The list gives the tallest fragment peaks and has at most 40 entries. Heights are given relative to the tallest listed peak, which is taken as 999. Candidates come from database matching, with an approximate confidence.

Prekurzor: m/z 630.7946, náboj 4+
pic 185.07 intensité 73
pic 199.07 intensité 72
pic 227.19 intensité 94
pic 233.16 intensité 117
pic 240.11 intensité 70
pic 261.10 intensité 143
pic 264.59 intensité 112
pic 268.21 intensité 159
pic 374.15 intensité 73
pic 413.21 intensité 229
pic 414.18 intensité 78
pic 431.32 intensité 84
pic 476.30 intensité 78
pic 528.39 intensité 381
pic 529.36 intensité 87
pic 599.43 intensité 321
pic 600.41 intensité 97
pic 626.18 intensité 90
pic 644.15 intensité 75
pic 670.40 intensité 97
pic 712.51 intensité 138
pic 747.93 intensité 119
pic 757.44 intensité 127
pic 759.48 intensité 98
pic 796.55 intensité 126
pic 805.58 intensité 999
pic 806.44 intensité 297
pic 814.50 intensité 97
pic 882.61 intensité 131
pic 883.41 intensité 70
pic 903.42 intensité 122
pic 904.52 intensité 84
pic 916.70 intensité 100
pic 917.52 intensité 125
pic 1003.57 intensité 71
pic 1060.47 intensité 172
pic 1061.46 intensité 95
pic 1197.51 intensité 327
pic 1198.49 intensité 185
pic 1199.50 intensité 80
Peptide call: YC[+57.0215]R[+10.0083]PESQEHPEADPGSAAPYLK[+8.0142] (99%)
Mods: carbamidomethylation on C2, a heavy SILAC label on R3 and a heavy SILAC label on K22
Molecular formula: C96[13C]12H160N24[15N]6O37S
Monoisotopic mass: 2519.1506 Da
Error: -0.5 ppm
Intensity explained: 68%
Bonds covered: 12 of 21
Protein: Signal transducer and activator of transcription 3 (STAT3, P40763)
Species: Homo sapiens
Order not shown by the fragments: Y1-E8, P10-E11, L21-K22
Interpreted peaks: b13++ = 805.58, y4 = 528.39, b9 = 1197.51, y5 = 599.43, y3-H2O = 413.21, b9 13C = 1198.49, b8 = 1060.47, y2 = 268.21, b11++ = 712.51, b15++ = 882.61, y7 = 757.44, b13-H2O++ or y8-H2O = 796.55, a7 or y17++ = 903.42, b12++ = 747.93, y5 13C = 600.41, y6 = 670.40, y8 = 814.50, b8 13C = 1061.46, y4 13C = 529.36, y3 = 431.32, y3-H2O 13C = 414.18

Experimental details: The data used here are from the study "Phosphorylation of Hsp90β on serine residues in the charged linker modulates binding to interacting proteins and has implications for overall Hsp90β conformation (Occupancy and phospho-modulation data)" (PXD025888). Species: Homo sapiens. The instrument in this experiment was Orbitrap Fusion. Expect fragment mass errors of up to 0.5 m/z.